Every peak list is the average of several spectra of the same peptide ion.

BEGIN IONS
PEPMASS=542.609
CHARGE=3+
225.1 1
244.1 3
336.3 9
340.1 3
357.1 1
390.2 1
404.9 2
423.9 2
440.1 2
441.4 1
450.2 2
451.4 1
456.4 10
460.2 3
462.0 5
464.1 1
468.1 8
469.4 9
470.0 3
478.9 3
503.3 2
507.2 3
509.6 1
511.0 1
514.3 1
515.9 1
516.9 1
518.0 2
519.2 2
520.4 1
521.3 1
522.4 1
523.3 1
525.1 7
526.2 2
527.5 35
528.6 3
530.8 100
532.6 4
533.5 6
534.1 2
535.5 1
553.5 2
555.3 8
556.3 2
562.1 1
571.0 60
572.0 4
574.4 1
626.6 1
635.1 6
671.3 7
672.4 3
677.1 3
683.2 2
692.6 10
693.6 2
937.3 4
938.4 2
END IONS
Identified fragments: 336.3 (y6^2+); 340.1 (b3-H2O); 469.4 (b8-H2O^2+); 527.5 (y9^2+); 555.3 (b5-H2O); 556.3 (b5-H2O 13C); 571.0 (y10^2+); 635.1 (y11^2+); 671.3 (y6); 672.4 (y6 13C); 692.6 (y12^2+)
Best match: ELDQSPREPALNEK, high
Share of listed intensity explained: 42%
Bond coverage: 5 of 13
From protein: Na(+)/H(+) exchange regulatory cofactor NHE-RF3 (Pdzk1, Q9JJ40)
Residues: 104-117
Organism: Rattus norvegicus

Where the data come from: The biological source of the sample is Rattus norvegicus. How were the ions fragmented? By CID. Low-resolution MS/MS; allow 0.5 m/z on fragment masses.